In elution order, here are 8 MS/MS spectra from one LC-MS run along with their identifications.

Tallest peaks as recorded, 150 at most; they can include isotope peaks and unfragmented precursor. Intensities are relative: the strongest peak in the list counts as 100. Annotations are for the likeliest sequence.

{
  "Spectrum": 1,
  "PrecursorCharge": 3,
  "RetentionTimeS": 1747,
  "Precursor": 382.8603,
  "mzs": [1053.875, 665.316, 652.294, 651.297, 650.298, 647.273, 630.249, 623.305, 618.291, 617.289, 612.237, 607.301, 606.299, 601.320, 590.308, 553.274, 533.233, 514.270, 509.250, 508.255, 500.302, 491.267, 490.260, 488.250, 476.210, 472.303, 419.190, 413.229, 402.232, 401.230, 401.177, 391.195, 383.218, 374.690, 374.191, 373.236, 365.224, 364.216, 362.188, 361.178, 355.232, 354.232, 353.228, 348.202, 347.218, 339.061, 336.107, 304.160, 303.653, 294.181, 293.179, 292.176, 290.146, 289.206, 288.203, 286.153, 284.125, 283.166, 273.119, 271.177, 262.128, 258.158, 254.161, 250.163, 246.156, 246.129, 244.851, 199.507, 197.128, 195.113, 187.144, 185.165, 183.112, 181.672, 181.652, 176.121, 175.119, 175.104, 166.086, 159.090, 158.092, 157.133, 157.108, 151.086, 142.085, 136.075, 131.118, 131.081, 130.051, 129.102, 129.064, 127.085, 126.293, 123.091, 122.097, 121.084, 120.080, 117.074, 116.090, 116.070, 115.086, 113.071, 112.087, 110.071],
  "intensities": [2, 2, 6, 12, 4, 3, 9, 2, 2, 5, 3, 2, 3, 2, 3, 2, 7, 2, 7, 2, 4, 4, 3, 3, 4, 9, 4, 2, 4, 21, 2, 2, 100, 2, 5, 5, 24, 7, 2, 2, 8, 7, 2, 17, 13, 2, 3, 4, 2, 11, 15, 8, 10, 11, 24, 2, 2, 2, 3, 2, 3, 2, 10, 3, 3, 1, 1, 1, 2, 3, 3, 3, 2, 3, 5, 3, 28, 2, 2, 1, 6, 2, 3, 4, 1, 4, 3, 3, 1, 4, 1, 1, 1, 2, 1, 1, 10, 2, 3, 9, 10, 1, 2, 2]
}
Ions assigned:
  112.087 imm R-NH3
  120.080 imm F
  121.084 imm F iso1
  157.108 y1-H2O
  158.092 y1-NH3
  175.119 y1
  176.121 y1 iso1
  254.161 b2
  273.119 y2-NH3
  290.146 y2
  373.236 a3
  401.177 y3-H2O
  401.230 b3
  402.232 b3 iso1
  419.190 y3
  472.303 a4
  476.210 y4
  500.302 b4
  533.233 y5
  630.249 y6-NH3
  647.273 y6
Peptide matches:
1. RPFVNGGEDR, very high, 99%
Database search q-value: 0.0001
Organism: Mycobacterium tuberculosis

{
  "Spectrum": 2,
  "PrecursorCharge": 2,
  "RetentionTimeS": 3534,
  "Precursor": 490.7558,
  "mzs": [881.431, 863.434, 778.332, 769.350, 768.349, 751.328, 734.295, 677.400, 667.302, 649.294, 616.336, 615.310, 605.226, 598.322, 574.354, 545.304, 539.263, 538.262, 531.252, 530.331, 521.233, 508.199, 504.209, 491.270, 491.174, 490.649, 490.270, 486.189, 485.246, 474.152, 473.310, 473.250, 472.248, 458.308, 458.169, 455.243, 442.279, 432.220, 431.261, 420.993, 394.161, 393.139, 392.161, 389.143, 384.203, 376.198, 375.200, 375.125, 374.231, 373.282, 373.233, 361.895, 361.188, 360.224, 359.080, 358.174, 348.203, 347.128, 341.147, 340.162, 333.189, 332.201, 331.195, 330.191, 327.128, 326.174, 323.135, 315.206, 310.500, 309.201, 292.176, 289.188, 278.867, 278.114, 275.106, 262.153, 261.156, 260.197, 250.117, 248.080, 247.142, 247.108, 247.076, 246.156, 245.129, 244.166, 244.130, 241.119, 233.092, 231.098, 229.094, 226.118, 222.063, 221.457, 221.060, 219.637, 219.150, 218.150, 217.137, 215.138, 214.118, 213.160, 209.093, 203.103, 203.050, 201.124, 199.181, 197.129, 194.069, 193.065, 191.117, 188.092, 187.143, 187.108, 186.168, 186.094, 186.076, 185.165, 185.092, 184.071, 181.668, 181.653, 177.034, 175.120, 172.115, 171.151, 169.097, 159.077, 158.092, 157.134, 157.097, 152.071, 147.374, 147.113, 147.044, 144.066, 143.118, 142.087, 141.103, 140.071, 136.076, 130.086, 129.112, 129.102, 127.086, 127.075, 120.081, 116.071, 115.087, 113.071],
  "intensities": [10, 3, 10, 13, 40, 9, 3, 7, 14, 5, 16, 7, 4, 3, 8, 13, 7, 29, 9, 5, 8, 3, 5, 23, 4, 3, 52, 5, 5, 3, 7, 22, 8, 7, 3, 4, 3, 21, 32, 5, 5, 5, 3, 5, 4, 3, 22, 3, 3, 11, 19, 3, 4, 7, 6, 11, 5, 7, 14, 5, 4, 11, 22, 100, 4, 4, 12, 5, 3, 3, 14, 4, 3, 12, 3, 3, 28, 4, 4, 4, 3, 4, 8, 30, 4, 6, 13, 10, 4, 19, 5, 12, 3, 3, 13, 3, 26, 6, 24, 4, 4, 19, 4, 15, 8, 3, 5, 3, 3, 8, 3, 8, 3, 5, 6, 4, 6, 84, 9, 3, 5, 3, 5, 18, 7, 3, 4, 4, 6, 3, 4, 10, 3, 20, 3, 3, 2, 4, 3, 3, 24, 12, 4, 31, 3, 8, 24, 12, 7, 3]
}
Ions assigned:
  129.102 y1-H2O
  130.086 y1-NH3
  136.076 imm Y
  147.113 y1
  185.165 a2
  186.168 a2 iso1
  213.160 b2
  244.130 y2-NH3
  261.156 y2
  358.174 y3-NH3
  375.200 y3
  394.161 internal-TEY
  432.220 y7-H2O^2+
  521.233 y4-NH3
  538.262 y4
  539.263 y4 iso1
  649.294 y5-H2O
  667.302 y5
  751.328 y6-NH3
  768.349 y6
  769.350 y6 iso1
  863.434 y7-H2O
  881.431 y7
Peptide matches:
1. VLTEYNNK, very high, 99%
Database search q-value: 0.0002
Organism: Mycobacterium tuberculosis

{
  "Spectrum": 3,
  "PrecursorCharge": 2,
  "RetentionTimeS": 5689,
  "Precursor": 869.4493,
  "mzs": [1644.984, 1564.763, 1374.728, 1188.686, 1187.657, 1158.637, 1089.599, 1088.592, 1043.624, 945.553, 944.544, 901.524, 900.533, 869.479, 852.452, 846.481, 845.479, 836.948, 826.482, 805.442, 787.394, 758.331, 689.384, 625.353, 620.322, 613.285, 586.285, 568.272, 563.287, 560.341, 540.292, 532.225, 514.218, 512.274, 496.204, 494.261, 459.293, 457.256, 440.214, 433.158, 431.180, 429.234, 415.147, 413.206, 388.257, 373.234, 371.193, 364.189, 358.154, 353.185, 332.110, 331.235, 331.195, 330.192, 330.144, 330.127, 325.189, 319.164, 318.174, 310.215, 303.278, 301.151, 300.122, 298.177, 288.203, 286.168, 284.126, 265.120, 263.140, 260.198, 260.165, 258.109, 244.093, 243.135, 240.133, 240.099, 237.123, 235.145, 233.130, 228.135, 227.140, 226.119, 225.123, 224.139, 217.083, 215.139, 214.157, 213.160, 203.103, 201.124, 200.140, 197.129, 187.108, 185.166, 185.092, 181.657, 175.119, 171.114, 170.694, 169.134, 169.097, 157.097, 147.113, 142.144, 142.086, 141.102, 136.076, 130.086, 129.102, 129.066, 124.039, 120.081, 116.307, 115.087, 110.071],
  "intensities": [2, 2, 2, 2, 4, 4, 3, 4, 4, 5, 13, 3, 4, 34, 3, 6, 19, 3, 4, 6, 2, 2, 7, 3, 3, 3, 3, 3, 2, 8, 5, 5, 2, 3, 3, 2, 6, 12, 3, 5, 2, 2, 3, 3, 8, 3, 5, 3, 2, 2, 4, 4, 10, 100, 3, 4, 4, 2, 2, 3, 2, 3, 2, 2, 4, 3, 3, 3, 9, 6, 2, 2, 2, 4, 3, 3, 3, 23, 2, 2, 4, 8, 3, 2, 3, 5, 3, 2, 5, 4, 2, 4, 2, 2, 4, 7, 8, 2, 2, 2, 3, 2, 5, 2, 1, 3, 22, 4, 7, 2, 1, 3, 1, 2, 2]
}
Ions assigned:
  129.102 y1-H2O
  130.086 y1-NH3
  136.076 imm Y
  147.113 y1
  235.145 a2
  260.198 y2
  263.140 b2
  301.151 internal-TAGA
  331.235 y3
  332.110 internal-TDD
  364.189 b3
  371.193 internal-DVVG
  388.257 y4
  431.180 internal-TDDV
  433.158 internal-TTDD
  459.293 y5
  560.341 y6
  689.384 y7
  845.479 y9
  846.481 y9 iso1
  944.544 y10
  945.553 y10 iso1
  1043.624 y11
  1158.637 y12
  1374.728 y14
Peptide matches:
1. VYTTDDVVGVETAGALK, very high, 99%
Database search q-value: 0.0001
Organism: Mycobacterium tuberculosis

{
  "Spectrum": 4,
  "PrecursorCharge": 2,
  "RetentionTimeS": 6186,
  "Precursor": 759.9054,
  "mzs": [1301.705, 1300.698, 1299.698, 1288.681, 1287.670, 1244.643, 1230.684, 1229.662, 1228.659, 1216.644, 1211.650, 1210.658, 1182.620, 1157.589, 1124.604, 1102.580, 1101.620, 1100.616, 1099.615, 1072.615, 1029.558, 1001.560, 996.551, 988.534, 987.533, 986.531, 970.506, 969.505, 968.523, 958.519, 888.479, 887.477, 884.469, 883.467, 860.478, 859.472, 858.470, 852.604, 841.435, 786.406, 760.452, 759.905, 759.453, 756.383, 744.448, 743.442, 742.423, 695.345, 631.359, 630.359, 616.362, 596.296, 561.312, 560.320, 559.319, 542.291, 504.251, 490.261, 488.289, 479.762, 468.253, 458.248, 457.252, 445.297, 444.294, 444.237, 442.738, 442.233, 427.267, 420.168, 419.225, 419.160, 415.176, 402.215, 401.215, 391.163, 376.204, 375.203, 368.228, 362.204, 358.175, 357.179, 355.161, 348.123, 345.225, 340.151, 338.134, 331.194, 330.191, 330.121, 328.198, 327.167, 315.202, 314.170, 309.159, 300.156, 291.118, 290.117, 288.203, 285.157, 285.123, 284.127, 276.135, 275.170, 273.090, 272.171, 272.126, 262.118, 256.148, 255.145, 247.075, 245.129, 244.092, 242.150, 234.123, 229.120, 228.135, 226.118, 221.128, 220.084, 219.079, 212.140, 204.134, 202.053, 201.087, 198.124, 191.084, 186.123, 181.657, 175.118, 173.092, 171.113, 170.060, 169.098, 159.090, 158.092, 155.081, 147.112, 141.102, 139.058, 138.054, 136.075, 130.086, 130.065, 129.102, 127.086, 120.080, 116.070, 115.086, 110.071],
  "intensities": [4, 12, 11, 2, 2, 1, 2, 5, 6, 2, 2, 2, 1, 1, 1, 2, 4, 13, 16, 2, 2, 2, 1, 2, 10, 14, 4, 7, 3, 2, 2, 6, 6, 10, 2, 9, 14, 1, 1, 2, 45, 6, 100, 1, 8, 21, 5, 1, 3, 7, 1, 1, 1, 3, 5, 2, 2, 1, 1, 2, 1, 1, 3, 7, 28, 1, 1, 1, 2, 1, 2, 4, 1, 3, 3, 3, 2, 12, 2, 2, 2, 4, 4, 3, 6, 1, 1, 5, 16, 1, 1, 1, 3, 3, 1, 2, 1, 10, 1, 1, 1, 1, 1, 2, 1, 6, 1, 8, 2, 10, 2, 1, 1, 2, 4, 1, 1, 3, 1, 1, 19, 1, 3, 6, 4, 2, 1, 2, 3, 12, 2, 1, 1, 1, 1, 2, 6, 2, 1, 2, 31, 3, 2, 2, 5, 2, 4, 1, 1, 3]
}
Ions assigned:
  120.080 imm F
  129.102 y1-H2O
  130.086 y1-NH3
  147.112 y1
  186.123 y2-H2O
  204.134 y2
  275.170 y3
  362.204 y4
  401.215 y5-H2O
  419.225 y5
  444.237 b9^2+
  479.762 b10^2+
  490.261 y6
  542.291 b12-NH3^2+
  561.312 y7
  616.362 b6
  759.905 precursor^2+
  887.477 b9
  888.479 b9 iso1
  958.519 b10
  1001.560 a11
  1029.558 b11
  1157.589 b13
  1216.644 a14
  1244.643 b14
Peptide matches:
1. RVGFGVGVDAAAGSAGK, high, 90%
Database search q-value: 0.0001
Organism: Mycobacterium tuberculosis
Probably co-isolated: AM[+15.9949]AELQDLADVGLR [z=2] - y1 175.118, b2 219.079, y2 288.203, b3 290.117, y3 345.225, b4 419.160, y4 444.294, y5 559.319, y6 630.359, y7 743.442, y8 858.470, y9 986.531, y10 1099.615, y11 1228.659, y12 1299.698

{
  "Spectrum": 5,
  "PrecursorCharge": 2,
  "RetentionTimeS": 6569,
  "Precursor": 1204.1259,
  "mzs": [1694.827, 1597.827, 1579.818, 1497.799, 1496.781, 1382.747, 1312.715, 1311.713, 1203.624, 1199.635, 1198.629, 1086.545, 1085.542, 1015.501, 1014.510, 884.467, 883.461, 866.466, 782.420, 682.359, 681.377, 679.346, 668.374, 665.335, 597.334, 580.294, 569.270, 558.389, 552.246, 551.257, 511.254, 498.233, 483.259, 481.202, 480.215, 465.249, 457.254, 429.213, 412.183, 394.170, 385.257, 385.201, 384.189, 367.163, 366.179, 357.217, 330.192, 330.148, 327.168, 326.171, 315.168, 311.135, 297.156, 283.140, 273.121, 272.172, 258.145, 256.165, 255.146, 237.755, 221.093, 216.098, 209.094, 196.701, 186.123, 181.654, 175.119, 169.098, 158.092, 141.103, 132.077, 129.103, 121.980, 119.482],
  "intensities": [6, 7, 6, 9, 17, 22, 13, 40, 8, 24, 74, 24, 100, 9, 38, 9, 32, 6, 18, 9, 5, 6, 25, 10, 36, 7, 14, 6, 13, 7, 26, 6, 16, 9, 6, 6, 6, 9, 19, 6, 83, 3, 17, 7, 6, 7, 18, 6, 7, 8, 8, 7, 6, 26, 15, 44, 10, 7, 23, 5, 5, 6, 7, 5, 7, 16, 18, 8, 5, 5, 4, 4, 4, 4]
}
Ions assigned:
  129.103 a2
  141.103 internal-PA-CO
  158.092 y1-NH3
  169.098 internal-PA
  175.119 y1
  216.098 internal-NT
  255.146 y2-NH3
  256.165 b3
  258.145 internal-GVT
  272.172 y2
  273.121 internal-TGN
  283.140 internal-NPA
  315.168 internal-GVTG
  326.171 internal-PDI
  357.217 b4
  384.189 internal-PANT
  385.257 y3
  483.259 y4-NH3
  498.233 internal-PANTN
  511.254 b6-NH3
  569.270 internal-PANTNA
  597.334 y5
  668.374 y6
  679.346 b8-NH3
  782.420 y7
  883.461 y8
  884.467 y8 iso1
  1014.510 y9
  1085.542 y10
  1086.545 y10 iso1
  1198.629 y11
  1199.635 y11 iso1
  1311.713 y12
  1312.715 y12 iso1
  1382.747 y13
  1496.781 y14
  1579.818 y15-H2O
  1597.827 y15
Peptide matches:
1. VGVTGNPANTNALIAMTNAPDIPR, very high, 99%
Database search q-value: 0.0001
Organism: Mycobacterium tuberculosis

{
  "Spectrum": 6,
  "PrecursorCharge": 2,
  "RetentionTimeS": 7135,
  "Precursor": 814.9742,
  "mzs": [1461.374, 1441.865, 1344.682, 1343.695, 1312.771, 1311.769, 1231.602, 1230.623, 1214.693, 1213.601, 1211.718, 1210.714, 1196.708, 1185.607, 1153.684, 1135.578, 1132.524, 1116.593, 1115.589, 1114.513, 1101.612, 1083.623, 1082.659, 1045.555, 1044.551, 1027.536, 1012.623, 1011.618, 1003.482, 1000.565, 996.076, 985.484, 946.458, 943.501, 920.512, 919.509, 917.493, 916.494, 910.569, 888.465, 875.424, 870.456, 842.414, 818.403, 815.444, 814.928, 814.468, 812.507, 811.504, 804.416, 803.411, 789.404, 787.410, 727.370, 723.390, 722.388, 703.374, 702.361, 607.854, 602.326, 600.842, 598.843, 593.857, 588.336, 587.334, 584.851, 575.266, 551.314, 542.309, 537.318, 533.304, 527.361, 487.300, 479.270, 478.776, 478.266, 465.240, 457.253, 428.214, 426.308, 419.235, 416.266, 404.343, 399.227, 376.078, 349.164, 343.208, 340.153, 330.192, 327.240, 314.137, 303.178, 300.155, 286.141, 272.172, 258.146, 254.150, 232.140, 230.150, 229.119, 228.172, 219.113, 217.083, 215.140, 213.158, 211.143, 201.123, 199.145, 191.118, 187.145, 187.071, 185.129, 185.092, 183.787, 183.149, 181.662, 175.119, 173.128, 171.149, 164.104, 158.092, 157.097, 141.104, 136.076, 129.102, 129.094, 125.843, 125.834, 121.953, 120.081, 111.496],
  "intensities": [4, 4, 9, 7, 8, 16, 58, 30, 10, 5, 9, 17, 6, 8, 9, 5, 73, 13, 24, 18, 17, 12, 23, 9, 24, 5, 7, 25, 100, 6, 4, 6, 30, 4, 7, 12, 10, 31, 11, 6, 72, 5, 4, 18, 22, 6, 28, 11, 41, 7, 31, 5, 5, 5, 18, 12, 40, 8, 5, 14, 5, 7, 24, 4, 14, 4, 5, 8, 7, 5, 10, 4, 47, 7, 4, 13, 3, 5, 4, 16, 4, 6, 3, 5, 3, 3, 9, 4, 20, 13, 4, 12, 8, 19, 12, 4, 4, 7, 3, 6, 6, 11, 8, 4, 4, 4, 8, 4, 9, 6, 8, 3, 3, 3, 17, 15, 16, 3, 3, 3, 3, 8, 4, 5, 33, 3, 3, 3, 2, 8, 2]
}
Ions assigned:
  120.081 imm F
  158.092 y1-NH3
  175.119 y1
  191.118 a2
  219.113 b2
  419.235 b4
  811.504 y7
  812.507 y7 iso1
  910.569 y8
  1011.618 y9
  1012.623 y9 iso1
  1082.659 y10
  1153.684 y11
  1210.714 y12
  1211.718 y12 iso1
  1311.769 y13
  1312.771 y13 iso1
Peptide matches:
1. FAVTGAATVPVVLVER, high, 90%
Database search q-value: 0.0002
Organism: Mycobacterium tuberculosis
Probably co-isolated: KVVVTKDETTIVEGAGDTDAIAGR [z=3] - b2 228.172, y2 232.140, y3 303.178, b3 327.240, b4 426.308, y5 487.300, y6 602.326, y7 703.374, y8 818.403, y9 875.424, y10 946.458, b9 1000.565, y11 1003.482, b10 1101.612, y12 1132.524, b11 1214.693, y14 1344.682

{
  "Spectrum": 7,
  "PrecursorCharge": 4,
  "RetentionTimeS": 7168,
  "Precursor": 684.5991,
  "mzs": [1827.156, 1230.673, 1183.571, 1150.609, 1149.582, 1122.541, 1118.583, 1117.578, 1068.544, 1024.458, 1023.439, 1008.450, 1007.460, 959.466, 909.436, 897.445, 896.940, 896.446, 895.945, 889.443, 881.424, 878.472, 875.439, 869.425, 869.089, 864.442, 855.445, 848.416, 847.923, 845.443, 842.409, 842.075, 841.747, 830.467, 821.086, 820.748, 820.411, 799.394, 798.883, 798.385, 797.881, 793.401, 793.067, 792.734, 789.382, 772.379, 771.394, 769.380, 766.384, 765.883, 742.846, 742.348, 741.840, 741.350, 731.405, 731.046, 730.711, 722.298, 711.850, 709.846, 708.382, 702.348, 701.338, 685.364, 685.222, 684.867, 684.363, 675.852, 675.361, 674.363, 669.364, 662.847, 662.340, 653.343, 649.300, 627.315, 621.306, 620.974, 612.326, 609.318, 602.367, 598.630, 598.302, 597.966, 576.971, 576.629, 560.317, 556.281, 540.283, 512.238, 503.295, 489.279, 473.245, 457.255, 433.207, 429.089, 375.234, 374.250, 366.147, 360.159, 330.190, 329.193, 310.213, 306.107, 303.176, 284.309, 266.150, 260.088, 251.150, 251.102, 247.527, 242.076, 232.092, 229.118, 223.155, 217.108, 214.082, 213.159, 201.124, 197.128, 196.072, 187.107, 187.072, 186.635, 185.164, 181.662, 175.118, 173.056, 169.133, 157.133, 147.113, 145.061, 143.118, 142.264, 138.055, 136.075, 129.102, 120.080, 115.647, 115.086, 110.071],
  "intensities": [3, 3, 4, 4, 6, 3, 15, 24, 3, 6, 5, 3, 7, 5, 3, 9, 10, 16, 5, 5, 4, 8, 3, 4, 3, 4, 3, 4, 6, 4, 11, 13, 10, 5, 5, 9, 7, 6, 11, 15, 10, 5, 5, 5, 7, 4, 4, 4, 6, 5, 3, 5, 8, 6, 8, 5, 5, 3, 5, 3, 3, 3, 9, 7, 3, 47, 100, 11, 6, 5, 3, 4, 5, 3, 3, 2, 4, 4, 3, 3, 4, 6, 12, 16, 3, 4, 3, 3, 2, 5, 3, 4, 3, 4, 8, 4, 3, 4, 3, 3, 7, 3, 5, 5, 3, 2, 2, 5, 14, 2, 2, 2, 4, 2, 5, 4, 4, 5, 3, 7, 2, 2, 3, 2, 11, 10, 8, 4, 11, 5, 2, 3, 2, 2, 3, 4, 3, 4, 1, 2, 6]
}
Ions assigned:
  110.071 imm H
  175.118 y1
  185.164 a2
  213.159 b2
  329.193 y3
  457.255 y4
  540.283 y10^2+
  701.338 y6
  702.348 y6 iso1
  708.382 y7-CH4SO
  711.850 y14^2+
  730.711 y21^3+
  731.046 y21^3+ iso1
  771.394 b7-H2O
  772.379 y7
  789.382 b7
  792.734 y23^3+
  793.067 y23^3+ iso1
  793.401 y23^3+ iso2
  820.411 b16-NH3^2+
  841.747 y24^3+
  842.075 y24^3+ iso1
  842.409 y24^3+ iso2
  845.443 y8-CH4SO
  909.436 y8
Peptide matches:
1. IVM[+15.9949]ADSRPLTNVNSAAGLHAPM[+15.9949]QPGR, high, 90%
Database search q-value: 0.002
Organism: Mycobacterium tuberculosis
Probably co-isolated: DGSPVIMDLVSM[+15.9949]DNADAKR [z=3] - b2 173.056, b3 260.088, y3 374.250, y4 489.279, y5 560.317

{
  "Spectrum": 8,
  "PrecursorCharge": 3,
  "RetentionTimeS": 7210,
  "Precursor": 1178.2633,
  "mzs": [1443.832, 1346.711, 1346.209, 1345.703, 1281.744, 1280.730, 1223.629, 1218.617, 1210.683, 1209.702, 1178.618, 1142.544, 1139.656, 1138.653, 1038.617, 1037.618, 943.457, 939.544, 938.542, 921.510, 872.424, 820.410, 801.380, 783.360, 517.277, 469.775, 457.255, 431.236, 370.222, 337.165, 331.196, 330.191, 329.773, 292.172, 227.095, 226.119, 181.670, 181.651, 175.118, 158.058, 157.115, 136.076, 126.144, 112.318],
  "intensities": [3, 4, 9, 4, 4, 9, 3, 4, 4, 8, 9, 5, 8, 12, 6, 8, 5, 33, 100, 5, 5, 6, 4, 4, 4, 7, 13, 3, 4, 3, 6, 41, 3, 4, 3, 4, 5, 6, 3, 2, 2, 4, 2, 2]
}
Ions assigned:
  136.076 imm Y
  175.118 y1
  226.119 b3-H2O
  431.236 y4
  469.775 y9^2+
  783.360 b9-H2O
  801.380 b9
  872.424 b10
  921.510 y9-NH3
  938.542 y9
  939.544 y9 iso1
  943.457 b11
  1037.618 y10
  1038.617 y10 iso1
  1138.653 y11
  1139.656 y11 iso1
  1142.544 b13
  1209.702 y12
  1280.730 y13
  1281.744 y13 iso1
Peptide matches:
1. ATAASAEQAAAQAVAAANAYESAYAATVPPTVIAANR, high, 90%
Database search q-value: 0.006
Organism: Mycobacterium tuberculosis

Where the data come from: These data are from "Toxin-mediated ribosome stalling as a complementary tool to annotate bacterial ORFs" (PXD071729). Sampled organism(s): Mycobacterium tuberculosis H37Rv. Proteins were cut into peptides with trypsin. These spectra were measured on Orbitrap Eclipse.